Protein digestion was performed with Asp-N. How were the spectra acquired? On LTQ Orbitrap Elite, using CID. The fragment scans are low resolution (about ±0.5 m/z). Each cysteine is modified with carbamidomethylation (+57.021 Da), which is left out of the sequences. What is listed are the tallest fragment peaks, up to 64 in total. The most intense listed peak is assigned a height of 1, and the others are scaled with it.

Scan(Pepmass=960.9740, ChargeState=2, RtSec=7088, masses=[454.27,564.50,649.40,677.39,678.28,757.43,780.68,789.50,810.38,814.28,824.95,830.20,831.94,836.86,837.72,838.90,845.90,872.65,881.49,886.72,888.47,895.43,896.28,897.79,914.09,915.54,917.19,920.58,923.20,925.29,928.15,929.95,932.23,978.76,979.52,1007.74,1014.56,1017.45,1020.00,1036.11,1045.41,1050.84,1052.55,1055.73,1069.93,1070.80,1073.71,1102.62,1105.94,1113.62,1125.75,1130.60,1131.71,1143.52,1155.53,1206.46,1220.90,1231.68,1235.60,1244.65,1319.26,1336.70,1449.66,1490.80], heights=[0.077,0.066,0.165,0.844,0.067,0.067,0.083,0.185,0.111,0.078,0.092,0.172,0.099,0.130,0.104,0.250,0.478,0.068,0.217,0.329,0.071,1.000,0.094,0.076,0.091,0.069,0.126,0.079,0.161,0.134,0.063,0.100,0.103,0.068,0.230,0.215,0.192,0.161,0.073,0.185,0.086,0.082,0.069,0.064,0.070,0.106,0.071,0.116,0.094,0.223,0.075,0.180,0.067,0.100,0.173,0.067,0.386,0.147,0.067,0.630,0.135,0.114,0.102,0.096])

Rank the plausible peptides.
DREYIPNELTCVEAVL [very high, 99%]

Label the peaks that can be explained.
| m/z | ion |
|---|---|
| 649.40 | a5 |
| 677.39 | b5 |
| 678.28 | b5 iso1 |
| 757.43 | b6-NH3 |
| 810.38 | b13(2+) |
| 845.90 | b14(2+) |
| 888.47 | b7 |
| 895.43 | b15(2+) |
| 1017.45 | b8 |
| 1102.62 | a9 |
| 1113.62 | b9-NH3 |
| 1130.60 | b9 |
| 1131.71 | b9 iso1 |
| 1231.68 | b10 |
| 1244.65 | y11 |
| 1490.80 | b12 |